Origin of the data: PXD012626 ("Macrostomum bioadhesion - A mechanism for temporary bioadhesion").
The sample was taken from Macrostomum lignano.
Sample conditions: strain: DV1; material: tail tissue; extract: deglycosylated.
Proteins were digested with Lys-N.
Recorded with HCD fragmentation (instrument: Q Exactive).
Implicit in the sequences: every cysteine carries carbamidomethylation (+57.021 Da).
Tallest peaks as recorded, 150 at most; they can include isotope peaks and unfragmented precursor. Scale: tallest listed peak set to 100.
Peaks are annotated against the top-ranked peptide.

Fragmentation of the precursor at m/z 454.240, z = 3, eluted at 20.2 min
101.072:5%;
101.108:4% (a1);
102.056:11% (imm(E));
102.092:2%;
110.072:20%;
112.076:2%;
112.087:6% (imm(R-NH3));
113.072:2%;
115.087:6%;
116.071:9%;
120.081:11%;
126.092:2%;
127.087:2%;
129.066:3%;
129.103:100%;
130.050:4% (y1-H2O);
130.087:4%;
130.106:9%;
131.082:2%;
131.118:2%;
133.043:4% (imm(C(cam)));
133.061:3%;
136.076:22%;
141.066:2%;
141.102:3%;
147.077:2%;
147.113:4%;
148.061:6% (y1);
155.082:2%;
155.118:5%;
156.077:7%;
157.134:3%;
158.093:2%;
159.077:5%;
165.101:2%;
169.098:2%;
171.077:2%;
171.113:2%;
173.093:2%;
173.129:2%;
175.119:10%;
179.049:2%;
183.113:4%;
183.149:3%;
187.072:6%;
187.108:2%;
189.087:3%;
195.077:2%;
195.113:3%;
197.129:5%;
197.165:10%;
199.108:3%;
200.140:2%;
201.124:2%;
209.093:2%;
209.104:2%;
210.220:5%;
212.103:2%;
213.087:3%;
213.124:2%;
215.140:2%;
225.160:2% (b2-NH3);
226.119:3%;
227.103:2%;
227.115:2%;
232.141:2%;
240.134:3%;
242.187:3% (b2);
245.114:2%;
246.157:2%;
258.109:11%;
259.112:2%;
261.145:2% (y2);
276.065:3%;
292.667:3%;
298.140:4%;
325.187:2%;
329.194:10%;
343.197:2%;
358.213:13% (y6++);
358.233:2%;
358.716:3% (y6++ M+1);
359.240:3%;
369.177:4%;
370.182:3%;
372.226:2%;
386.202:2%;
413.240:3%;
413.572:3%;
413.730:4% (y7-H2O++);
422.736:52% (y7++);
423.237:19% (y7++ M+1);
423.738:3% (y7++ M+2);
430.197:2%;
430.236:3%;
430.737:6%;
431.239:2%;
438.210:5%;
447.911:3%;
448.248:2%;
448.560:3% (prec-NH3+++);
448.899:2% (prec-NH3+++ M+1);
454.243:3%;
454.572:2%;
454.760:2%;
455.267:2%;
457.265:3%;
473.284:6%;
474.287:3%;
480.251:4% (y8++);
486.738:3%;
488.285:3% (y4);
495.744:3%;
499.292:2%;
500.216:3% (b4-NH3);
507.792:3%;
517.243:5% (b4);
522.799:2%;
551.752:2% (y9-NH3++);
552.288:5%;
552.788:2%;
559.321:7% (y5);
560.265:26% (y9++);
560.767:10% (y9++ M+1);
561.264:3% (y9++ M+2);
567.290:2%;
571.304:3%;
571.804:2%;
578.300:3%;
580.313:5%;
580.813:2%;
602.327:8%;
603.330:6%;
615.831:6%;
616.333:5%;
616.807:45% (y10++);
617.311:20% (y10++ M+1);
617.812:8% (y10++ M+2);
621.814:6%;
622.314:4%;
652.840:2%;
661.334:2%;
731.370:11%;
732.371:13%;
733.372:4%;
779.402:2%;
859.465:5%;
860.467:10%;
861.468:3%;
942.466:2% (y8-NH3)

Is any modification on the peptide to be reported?
Modifications to report: none.

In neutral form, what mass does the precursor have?
It is 1359.698 Da, since (m/z − 1.00728) × 3 gives that value.

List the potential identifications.
- KLCDERAARLE (prob. 0.99)

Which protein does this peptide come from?
SH3 domain-containing protein (BOX15_Mlig018154g1, A0A267GU25), residues 1698 to 1708; the same sequence is also encoded elsewhere (other genes: 3).

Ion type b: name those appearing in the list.
b2 and b4.